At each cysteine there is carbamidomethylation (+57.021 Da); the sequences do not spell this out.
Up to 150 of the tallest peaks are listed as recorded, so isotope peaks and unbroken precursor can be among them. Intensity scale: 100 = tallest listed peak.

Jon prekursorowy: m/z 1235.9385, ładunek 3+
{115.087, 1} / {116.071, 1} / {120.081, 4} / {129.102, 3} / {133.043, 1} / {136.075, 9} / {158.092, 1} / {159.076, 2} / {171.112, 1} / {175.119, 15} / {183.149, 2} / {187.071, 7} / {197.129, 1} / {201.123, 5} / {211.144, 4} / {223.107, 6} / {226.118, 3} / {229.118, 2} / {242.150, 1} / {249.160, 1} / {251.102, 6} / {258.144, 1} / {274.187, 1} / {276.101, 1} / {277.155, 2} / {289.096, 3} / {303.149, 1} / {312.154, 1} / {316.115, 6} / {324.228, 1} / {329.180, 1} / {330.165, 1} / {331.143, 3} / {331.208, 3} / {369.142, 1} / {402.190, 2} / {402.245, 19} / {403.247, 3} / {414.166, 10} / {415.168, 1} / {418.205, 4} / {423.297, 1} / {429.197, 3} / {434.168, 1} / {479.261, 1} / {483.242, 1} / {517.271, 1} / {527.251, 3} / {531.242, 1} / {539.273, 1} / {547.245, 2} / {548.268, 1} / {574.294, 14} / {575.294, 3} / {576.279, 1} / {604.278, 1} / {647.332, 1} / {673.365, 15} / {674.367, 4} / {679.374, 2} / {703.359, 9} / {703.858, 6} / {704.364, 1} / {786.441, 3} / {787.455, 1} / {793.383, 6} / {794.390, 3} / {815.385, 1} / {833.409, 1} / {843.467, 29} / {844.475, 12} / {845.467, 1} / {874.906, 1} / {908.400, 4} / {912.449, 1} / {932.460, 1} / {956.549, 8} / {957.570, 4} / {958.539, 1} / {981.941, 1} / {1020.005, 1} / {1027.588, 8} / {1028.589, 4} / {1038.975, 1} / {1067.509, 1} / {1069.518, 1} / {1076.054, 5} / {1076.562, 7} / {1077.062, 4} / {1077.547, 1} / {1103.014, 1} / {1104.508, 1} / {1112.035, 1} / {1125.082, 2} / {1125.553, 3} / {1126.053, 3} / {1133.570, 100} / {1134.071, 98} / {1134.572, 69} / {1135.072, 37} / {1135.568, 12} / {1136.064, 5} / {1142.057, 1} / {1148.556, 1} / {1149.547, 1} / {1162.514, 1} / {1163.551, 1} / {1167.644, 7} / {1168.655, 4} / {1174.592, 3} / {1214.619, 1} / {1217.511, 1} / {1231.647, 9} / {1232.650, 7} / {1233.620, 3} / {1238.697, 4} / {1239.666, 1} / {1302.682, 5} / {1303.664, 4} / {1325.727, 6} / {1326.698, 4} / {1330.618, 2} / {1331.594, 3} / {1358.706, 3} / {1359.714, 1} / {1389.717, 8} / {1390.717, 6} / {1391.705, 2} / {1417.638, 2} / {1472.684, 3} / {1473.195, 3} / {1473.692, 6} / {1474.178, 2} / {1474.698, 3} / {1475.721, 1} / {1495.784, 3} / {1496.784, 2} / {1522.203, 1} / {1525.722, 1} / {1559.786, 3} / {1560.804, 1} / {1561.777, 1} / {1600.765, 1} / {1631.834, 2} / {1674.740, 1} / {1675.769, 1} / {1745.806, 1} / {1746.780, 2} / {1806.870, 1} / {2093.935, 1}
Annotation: {"175.119": "y1 +R", "274.187": "y2 +V", "331.208": "y3 +G", "402.245": "y4 +A", "517.271": "y5 +D", "574.294": "y6 +G", "673.365": "y7 +V", "786.441": "y8 +I", "843.467": "y9 +G", "956.549": "y10 +I", "1027.588": "y11 +A", "1231.647": "y13 +GM[Oxidation]", "1302.682": "y14 +A", "1389.717": "y15 +S", "251.102": "b2 +SY", "414.166": "b3 +Y", "527.251": "b4 +L", "1330.618": "b11", "1417.638": "b12 +S", "1745.806": "b16", "981.941": "b18(2+) +CG", "158.092": "y1-NH3", "1167.644": "y13-CH4SO", "1214.619": "y13-NH3", "223.107": "a2", "242.150": "internal GLA", "258.144": "internal SGL", "276.101": "internal AGM[Oxidation]", "289.096": "internal ACG", "329.180": "internal SGLA", "331.143": "internal CGL", "120.081": "imm(F)", "133.043": "imm(C(cam))", "136.075": "imm(Y)", "403.247": "y4 M+1", "415.168": "b3 M+1", "575.294": "y6 M+1", "674.367": "y7 M+1", "844.475": "y9 M+1", "1028.589": "y11 M+1", "1168.655": "y13-CH4SO M+1", "1232.650": "y13 M+1", "1390.717": "y15 M+1"}
Match: SYYLFDGYAHLSSGLACGLAGLSAGM[Oxidation]AIGIVGDAGVR
Certainty: confident
Molecular formula: C164H253N43O51S2 | Precursor mass error: -0.8 ppm | Bonds covered: 21 of 36

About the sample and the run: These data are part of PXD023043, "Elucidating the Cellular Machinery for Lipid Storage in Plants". Organism: Nicotiana benthamiana. Experimental condition: material: leaf GFP affinity capture eluate; extract: GFP-Trap pull-down, in-gel trypsin digest. Digestion: trypsin. The mass spectrometer used for acquisition was Q Exactive.